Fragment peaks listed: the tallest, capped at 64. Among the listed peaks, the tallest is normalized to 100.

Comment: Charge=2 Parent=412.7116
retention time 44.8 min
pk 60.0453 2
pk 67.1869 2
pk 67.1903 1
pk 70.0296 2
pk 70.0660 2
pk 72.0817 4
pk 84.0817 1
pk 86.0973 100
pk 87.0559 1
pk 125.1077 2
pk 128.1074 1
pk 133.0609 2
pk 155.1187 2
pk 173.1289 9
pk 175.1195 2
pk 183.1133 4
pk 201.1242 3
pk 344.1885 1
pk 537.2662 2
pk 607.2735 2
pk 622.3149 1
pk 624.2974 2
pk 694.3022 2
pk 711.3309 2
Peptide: TVSSSSTR (strong)
Formula: C31H57N11O15 | Calculated mass: 823.4036 Da | Mass error: +6.2 ppm | Explained intensity: 20% | Backbone bonds with an ion: 3 of 7 | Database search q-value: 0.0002 | Measured neutral mass: 823.409 Da
Labelled peaks:
pk 60.0453 2 = imm. S
pk 67.1869 2 = ?
pk 67.1903 1 = ?
pk 70.0296 2 = ?
pk 70.0660 2 = ?
pk 72.0817 4 = imm. V
pk 84.0817 1 = ?
pk 86.0973 100 = ?
pk 87.0559 1 = ?
pk 125.1077 2 = ?
pk 128.1074 1 = ?
pk 133.0609 2 = ?
pk 155.1187 2 = ?
pk 173.1289 9 = a2
pk 175.1195 2 = y1
pk 183.1133 4 = b2-H2O
pk 201.1242 3 = b2
pk 344.1885 1 = ?
pk 537.2662 2 = y5
pk 607.2735 2 = y6-NH3
pk 622.3149 1 = ?
pk 624.2974 2 = y6
pk 694.3022 2 = ?
pk 711.3309 2 = ?

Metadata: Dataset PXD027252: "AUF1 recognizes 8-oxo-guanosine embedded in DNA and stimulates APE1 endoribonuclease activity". Sample source (organism): Homo sapiens. Digestion of the proteins employed trypsin. Spectra were recorded on Q Exactive using HCD fragmentation.